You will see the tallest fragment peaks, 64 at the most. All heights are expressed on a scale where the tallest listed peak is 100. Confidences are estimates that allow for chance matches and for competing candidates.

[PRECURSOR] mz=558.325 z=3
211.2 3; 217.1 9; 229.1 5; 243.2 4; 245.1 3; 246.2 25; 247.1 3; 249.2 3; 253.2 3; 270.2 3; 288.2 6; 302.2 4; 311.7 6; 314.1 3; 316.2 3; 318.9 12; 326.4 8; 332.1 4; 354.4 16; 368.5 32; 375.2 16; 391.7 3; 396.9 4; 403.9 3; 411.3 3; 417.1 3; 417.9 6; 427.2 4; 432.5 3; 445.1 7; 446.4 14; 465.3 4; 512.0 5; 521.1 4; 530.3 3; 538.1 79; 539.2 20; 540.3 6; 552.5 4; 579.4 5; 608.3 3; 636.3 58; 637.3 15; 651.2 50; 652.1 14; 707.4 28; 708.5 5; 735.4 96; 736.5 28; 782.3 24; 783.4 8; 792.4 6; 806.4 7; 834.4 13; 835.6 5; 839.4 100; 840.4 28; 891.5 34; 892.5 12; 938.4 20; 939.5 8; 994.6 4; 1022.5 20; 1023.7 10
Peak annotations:
246.2 → y2
375.2 → y3
538.1 → y4
651.2 → y5
782.3 → y6
391.7 → y6(2+)
839.4 → y7
938.4 → y8
270.2 → b2
579.4 → b5
636.3 → b6
318.9 → b6(2+)
735.4 → b7
368.5 → b7(2+)
834.4 → b8
417.9 → b8(2+)
891.5 → b9
446.4 → b9(2+)
1022.5 → b10
521.1 → y4-NH3
253.2 → b2-NH3
608.3 → a6
539.2 → y4+i
637.3 → b6+i
652.1 → y5+i
736.5 → b7+i
783.4 → y6+i
835.6 → b8+i
840.4 → y7+i
892.5 → b9+i
939.5 → y8+i
1023.7 → b10+i
What it could be:
#1 IRVPLGVVGMIYEAR: firm, 99%
Modifications: none
Elemental formula: C76H129N21O19S
Theoretical neutral mass: 1671.9494 Da
Backbone bonds with an ion: 10 of 14
From protein: Gamma-glutamyl phosphate reductase (proA, P39821)
Position in protein: 110-124
Species: Bacillus subtilis
Residues whose order the peaks leave open: I1-R2, V3-L5, A14-R15

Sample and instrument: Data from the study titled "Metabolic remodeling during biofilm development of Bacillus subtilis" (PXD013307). Source species: Bacillus subtilis subsp. subtilis NCIB 3610 = ATCC 6051 = DSM 10. Recorded for this sample: strain: NCIB 3610; material: pellicle biofilm cells; time: 28 h. The protease here was trypsin. The spectra were recorded with HCD fragmentation. Fragments were measured at unit resolution, so match them within 0.5 m/z.